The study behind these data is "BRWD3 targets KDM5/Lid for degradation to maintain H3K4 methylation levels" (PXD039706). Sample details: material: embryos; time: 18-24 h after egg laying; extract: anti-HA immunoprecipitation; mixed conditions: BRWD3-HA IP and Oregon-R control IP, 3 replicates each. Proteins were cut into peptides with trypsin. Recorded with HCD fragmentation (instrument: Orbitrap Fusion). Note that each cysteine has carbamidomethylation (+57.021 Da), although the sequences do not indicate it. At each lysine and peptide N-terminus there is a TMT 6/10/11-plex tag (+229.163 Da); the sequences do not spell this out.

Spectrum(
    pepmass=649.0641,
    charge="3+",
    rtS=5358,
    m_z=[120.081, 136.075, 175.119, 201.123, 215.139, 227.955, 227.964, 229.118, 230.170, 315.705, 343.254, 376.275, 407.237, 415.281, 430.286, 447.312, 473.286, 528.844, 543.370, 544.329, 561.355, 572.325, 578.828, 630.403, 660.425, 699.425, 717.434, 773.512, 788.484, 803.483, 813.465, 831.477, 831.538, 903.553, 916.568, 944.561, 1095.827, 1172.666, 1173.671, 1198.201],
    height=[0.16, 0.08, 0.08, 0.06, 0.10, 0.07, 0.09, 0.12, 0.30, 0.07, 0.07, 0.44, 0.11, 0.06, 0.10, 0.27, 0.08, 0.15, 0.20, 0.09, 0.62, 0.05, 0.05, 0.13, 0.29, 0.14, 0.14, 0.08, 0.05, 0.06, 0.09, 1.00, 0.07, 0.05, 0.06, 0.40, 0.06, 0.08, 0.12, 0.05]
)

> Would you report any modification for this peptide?
No, none to report.

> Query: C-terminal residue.
Residue: lysine (K).

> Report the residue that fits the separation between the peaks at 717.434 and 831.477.
Measured gap 114.043 versus residue mass 114.043: a match to asparagine (N).

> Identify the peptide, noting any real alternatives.
LSISSNIVELVNAK
Match probability: 99%

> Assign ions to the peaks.
- 201.123: SI internal
- 229.118: VE internal
- 230.170: cleaved tag
- 343.254: b1
- 376.275: y1
- 430.286: b2
- 447.312: y2
- 543.370: b3
- 544.329: y3-NH3
- 561.355: y3
- 630.403: b4
- 660.425: y4
- 699.425: b5-H2O
- 717.434: b5
- 773.512: y5
- 803.483: a6
- 813.465: b6-H2O
- 831.477: b6
- 916.568: a7
- 944.561: b7
- 1172.666: b9

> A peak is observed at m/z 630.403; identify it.
m/z 630.403 represents b4, namely the first 4 residues (LSIS), charge 1+.

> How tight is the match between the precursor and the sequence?
A theoretical m/z of 649.0627 puts the error at +2.2 ppm.